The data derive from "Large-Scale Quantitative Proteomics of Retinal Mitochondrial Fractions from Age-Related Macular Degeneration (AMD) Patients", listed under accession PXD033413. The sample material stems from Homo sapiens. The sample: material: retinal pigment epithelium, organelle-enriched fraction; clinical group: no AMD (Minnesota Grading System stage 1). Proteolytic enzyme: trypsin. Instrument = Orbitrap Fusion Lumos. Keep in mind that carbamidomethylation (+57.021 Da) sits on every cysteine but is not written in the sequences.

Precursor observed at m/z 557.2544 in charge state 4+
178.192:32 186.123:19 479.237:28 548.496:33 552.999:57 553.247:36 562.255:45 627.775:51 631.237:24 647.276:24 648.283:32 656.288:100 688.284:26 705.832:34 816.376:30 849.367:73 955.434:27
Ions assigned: 186.123 = internal GK, 552.999 = p-NH3 4+, 553.247 = p-NH3 4+ 13C, 562.255 = y6, 627.775 = y13 2+, 647.276 = y14-H2O 2+, 656.288 = y14 2+, 688.284 = b6, 705.832 = y15 2+, 816.376 = b7, 849.367 = y9, 955.434 = b9-NH3
Peptide: KEDEEGKVGPGNHGTEGSGGER
Chance of being right: 90%
Mods: none
Monoisotopic mass: 2224.9945 Da
Share of listed intensity explained: 78%
Bonds covered: 6 of 21
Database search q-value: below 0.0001
Order taken from the database: K1-G6, P10-H13, G14-E16, G17-R22